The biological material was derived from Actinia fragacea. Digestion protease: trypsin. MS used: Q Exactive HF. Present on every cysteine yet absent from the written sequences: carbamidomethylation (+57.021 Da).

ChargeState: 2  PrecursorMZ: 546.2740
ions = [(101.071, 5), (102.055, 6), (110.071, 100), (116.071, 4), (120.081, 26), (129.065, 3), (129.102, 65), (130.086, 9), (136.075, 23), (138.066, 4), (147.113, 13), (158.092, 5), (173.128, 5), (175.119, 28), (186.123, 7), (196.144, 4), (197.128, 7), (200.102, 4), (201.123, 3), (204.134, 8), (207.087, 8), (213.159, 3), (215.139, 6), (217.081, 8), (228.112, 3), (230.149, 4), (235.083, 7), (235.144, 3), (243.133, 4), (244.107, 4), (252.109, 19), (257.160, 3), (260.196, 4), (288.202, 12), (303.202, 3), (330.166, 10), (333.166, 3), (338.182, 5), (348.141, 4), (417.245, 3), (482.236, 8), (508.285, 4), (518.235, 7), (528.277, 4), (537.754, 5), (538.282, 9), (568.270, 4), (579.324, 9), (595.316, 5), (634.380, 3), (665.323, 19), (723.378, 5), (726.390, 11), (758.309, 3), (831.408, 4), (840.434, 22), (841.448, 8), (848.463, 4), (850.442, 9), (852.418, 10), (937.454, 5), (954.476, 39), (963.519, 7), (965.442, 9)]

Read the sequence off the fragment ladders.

In neutral form, the 2+ precursor at m/z 546.2740 has a mass of 1090.533 Da.

y series, read from the C-terminus, beginning at water plus a proton (19.018):
y1 175.119: +156.101 = R
y(n) 508.285: +333.166 = a gap that may be F + W (this step gives no order)
y(n) 579.324: +71.039 = A
y(n) 726.390: +147.066 = F
y(n) 840.434: +114.044 = N
y(n) 954.476: +114.042 = N
Step from the final y ion to the whole peptide (MH+): 137.06 = H

Reading, N- to C-terminus: HNNFA[gap 333.166]R (unresolved stretches are given as masses).

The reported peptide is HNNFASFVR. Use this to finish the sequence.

Gap 333.166 -> SFV (333.169)
Its calculated mass is 1090.531 Da, and the precursor gives 1090.533.

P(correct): 99%
Fragment ions:
  110.071 imm(H)
  120.081 imm(F)
  158.092 y1-NH3
  175.119 y1
  235.083 b2-NH3
  252.109 b2
  257.160 y2-NH3
  348.141 b3-H2O
  508.285 y4
  537.754 precursor-NH3(2+)
  579.324 y5
  726.390 y6
  840.434 y7
  937.454 y8-NH3
  954.476 y8